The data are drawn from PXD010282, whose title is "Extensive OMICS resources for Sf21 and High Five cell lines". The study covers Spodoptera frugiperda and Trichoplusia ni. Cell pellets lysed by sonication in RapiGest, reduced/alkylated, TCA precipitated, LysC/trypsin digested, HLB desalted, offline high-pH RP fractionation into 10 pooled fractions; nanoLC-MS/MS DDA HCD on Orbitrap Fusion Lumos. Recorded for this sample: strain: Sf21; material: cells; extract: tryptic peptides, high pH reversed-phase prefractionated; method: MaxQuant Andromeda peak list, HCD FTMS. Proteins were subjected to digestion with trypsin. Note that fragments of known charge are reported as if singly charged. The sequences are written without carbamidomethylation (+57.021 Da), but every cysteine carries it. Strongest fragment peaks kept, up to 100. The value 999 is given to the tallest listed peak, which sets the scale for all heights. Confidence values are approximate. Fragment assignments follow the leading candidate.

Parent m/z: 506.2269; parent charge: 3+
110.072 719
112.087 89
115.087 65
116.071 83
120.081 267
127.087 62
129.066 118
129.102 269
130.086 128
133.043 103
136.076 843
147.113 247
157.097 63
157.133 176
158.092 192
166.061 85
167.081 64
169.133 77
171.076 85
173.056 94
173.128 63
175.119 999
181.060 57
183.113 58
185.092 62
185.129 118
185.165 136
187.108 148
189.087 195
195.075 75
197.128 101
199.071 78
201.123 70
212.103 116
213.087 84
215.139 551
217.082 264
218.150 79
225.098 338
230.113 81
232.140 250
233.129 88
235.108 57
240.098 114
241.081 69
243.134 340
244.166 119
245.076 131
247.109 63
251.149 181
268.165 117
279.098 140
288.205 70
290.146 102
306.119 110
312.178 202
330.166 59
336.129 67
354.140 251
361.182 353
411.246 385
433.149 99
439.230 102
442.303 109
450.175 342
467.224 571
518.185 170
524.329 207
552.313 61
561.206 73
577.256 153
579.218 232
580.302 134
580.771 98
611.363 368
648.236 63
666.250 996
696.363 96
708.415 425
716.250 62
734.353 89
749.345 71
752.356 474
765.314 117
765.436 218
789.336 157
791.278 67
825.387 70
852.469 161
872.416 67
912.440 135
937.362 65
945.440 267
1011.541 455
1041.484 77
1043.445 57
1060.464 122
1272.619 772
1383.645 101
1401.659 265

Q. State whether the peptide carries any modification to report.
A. The answer is no.

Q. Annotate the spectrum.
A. 175.119 is y1; 290.146 is y2; 450.175 is y3; 579.218 is y4; 666.250 is y5; 765.314 is y6; 937.362 is y8; 225.098 is b2; 354.140 is b3; 467.224 is b4; 580.302 is b5; 752.356 is b7; 158.092 is y1-NH3; 433.149 is y3-NH3; 217.082 is y3-NH3²⁺; 561.206 is y4-H2O; 648.236 is y5-H2O; 336.129 is b3-H2O; 734.353 is b7-H2O; 439.230 is a4; 552.313 is a5; 330.166 is int. SEL; 110.072 is immonium H; 112.087 is immonium R-NH3; 133.043 is immonium C(cam)

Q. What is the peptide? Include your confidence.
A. HSELLGDVSECDR
Reliability: firm
Alternative assignments: none found